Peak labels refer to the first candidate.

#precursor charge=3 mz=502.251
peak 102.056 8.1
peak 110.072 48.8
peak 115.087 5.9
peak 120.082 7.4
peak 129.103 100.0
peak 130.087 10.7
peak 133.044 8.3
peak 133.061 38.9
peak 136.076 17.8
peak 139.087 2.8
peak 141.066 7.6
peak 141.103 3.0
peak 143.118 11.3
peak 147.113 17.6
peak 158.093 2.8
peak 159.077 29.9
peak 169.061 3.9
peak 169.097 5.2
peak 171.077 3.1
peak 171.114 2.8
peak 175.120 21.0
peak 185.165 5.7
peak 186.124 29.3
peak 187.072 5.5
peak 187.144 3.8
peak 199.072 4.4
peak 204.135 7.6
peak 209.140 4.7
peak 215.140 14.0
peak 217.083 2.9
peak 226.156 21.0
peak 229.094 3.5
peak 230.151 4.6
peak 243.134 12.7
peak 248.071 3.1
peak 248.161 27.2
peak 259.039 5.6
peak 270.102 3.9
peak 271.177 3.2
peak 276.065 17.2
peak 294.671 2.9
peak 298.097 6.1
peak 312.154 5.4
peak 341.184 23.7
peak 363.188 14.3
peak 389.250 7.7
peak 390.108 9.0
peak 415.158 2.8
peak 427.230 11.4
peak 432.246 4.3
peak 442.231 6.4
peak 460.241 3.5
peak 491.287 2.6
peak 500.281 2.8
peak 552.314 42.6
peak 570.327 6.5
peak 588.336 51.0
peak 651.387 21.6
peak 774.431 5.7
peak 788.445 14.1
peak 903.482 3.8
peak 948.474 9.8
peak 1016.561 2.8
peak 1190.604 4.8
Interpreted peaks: y1 +K at 147.113, y2 +T at 248.161, y3 +D at 363.188, y4 +K at 491.287, y5 +P at 588.336, y5 2+ at 294.671, y7 +SV at 774.431, y8 +E at 903.482, y9 +I at 1016.561, b2 +DC(cam) at 276.065, b3 +N at 390.108, y1-H2O at 129.103, y1-NH3 at 130.087, y2-H2O at 230.151, y5-H2O at 570.327, a2 at 248.071, internal-PKD at 341.184, internal-PKDT at 442.231, Imm-E at 102.056, Imm-C(cam) at 133.044
Peptide matches:
1. DC(cam)NVIESVPKDTK - 99%
Chemical formula: C62H105N17O24S
Matched intensity: 41%
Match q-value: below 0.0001
Observed mass: 1503.731 Da

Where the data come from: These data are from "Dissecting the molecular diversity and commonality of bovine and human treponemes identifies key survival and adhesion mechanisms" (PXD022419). The sample: material: cell pellet. The enzyme used for digestion was trypsin. For these measurements the instrument was Q Exactive.